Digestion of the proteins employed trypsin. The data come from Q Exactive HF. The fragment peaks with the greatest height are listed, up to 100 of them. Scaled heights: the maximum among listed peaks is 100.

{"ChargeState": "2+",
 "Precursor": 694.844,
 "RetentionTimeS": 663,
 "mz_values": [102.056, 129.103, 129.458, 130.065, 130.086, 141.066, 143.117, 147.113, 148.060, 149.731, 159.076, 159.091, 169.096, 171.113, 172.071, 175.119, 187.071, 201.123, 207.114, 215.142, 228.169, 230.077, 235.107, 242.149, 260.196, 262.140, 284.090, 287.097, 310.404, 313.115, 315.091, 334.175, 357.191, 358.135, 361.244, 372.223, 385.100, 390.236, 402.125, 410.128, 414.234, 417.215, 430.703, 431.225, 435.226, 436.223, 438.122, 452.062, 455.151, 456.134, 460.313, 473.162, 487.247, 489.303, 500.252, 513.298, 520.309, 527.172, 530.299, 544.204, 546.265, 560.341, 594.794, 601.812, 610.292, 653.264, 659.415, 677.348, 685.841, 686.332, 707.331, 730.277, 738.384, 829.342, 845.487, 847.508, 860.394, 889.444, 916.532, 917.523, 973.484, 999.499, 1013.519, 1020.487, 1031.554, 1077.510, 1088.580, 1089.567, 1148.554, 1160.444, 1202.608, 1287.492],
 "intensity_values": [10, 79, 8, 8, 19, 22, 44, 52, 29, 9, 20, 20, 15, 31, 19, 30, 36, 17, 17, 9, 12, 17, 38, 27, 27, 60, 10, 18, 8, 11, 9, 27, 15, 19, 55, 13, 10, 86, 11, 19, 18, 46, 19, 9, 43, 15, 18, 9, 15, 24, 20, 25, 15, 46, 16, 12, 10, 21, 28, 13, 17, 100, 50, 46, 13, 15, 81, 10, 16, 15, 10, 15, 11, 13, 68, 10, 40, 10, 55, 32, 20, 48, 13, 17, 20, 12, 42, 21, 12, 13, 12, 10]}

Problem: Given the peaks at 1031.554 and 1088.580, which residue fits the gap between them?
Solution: Gap 57.026: glycine (G), residue mass 57.021.

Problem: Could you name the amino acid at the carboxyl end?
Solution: K, that is, lysine.

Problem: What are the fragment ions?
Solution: y(5) (560.341) | y(6) (659.415) | y(1)-H2O (129.103) | y(7) (845.487) | y(8) (916.532) | y(1) (147.113) | y(11)(2+) (601.812) | y(10) (1088.580) | b(2) (187.071) | b(5) (473.162) | b(5)-NH3 (456.134) | b(6)-NH3 (527.172) | y(9) (1031.554) | imm W (159.091) | a(2) (159.076) | y(1)-NH3 (130.086) | b(4) (358.135) | internal EVKG (414.234) | internal DNG (287.097) | precursor-H2O(2+) (685.841) | b(5)-H2O (455.151) | internal AWV (357.191) | b(7) (730.277) | precursor-NH3(2+) (686.332) | b(8) (829.342) | b(6) (544.204) | y(11) (1202.608) | internal DNGD (402.125) | b(3)-NH3 (284.090) | imm E (102.056)

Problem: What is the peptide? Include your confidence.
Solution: ADNGDAWVEVKGK, 0.99

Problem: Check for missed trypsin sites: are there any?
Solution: Total missed: 1 (after K11).

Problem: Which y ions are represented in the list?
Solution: y1, y5, y6, y7, y8, y9, y10 and y11.

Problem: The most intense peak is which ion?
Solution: It is y(5) at m/z 560.341: the last 5 residues (EVKGK), charge 1+.